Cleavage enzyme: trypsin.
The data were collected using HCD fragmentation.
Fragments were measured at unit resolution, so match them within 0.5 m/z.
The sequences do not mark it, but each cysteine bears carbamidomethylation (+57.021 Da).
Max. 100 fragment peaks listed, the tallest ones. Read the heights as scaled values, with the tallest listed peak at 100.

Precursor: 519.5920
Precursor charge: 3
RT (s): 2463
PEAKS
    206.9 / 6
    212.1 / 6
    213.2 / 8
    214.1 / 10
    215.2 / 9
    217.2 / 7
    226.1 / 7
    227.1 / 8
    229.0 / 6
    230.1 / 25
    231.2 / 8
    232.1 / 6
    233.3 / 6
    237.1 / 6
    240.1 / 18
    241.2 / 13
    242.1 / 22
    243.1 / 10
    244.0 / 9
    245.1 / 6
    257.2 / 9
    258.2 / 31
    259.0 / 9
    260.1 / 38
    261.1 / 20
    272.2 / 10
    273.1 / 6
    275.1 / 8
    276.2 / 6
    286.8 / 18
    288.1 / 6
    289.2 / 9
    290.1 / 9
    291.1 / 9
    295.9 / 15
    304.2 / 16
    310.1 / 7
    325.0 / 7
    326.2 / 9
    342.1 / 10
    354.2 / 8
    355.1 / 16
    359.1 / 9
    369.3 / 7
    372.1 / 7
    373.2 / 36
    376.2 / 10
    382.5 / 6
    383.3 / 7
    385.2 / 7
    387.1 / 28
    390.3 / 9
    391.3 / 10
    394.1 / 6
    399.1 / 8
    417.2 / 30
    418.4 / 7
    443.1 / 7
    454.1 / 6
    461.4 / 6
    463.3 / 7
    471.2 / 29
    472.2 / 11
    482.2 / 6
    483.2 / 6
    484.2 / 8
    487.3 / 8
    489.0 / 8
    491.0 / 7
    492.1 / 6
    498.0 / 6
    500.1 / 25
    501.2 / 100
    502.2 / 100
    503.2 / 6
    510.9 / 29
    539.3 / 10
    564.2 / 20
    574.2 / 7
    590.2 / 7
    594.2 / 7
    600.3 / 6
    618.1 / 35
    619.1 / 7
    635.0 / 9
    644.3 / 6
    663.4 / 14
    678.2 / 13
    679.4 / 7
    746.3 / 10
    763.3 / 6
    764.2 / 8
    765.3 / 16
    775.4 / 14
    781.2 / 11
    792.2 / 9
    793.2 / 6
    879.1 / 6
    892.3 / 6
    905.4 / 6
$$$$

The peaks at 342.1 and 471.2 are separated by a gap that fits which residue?
A residue mass of 129.0, that of glutamate (E), matches the observed gap of 129.1.

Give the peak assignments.
y2 304.2
y3 417.2
y4 564.2
y5 678.2
y6 792.2
b3 342.1
b4 471.2
b5 618.1
b6 765.3
y3-H2O 399.1
b4-NH3 454.1
y3 13C 418.4
b4 13C 472.2
b5 13C 619.1
y5 13C 679.4
y6 13C 793.2

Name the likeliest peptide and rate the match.
ARNEFFNNFIER
P(correct): 0.99
Could also be: none in contention

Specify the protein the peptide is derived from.
Purine catabolism regulatory protein (pucR, O32138), residues 270 to 281.

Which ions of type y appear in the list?
y2, y3, y4, y5 and y6.

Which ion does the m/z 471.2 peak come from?
The signal at m/z 471.2 is annotated b4: the first 4 residues (ARNE), charge 1+.

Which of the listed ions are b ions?
b3, b4, b5 and b6.